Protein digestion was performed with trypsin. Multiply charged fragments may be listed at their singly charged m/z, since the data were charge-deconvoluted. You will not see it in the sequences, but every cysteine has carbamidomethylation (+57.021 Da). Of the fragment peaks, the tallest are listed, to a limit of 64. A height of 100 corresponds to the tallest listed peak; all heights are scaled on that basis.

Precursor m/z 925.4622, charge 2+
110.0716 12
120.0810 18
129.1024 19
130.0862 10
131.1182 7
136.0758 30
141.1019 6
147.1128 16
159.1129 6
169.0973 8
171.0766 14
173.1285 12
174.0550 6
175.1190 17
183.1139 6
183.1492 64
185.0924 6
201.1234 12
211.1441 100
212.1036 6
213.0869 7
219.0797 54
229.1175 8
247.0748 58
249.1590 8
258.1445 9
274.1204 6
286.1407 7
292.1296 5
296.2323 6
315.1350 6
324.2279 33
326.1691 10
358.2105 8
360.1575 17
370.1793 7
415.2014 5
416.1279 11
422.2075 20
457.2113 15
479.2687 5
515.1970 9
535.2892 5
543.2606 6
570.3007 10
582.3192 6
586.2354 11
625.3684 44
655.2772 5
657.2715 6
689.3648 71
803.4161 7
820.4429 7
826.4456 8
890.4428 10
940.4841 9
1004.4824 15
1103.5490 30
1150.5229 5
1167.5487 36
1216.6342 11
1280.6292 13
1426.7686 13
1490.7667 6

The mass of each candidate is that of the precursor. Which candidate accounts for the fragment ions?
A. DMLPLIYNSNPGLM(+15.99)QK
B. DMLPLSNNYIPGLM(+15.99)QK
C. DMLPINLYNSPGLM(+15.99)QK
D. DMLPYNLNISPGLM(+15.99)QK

DMLPLIYNSNPGLM(+15.99)QK, labeled A. b and y ions matched in the spectrum: 13 for A, 10 for B, 11 for C and 8 for D.

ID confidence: near certain, 99%
Annotation:
- y1-H2O, 129.1024
- y1-NH3, 130.0862
- immonium Y, 136.0758
- y1, 147.1128
- a2, 219.0797
- b2, 247.0748
- y2-NH3, 258.1445
- internal-LPL, 324.2279
- y3-CH4SO, 358.2105
- b3, 360.1575
- internal-PGLM(+15.99), 415.2014
- y3, 422.2075
- b4, 457.2113
- y4, 535.2892
- internal-PGLM(+15.99)Q, 543.2606
- b5, 570.3007
- y6-CH4SO, 625.3684
- y6, 689.3648
- y8-CH4SO, 826.4456
- y8, 890.4428
- y9-CH4SO, 940.4841
- y9, 1004.4824
- y10-CH4SO, 1103.5490
- y10-NH3, 1150.5229
- y10, 1167.5487
- y11-CH4SO, 1216.6342
- y11, 1280.6292
- y13-CH4SO, 1426.7686
- y13, 1490.7667